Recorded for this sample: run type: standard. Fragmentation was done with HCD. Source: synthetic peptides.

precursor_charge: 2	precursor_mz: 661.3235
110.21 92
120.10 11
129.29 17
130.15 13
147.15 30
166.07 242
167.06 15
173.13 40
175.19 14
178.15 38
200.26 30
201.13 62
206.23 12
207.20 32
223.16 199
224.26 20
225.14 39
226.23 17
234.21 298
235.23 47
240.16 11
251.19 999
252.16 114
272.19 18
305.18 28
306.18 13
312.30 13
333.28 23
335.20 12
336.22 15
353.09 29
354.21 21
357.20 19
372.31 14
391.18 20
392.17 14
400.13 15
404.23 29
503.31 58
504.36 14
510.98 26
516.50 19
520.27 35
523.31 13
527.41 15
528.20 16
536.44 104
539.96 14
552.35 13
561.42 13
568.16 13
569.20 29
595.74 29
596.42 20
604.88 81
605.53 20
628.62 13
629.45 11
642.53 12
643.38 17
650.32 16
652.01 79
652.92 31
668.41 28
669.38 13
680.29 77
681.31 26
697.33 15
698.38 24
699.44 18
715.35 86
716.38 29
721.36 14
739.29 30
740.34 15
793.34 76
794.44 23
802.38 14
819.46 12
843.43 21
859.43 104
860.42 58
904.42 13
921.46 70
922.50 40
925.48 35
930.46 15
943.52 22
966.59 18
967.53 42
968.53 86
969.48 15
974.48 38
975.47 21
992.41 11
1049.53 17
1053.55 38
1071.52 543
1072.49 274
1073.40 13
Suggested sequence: LHPDGSPDVAGEK - tentative
Measured neutral mass: 1320.632 Da
What each peak is: 1071.52 y(11) | 223.16 a(2) | 715.35 y(7)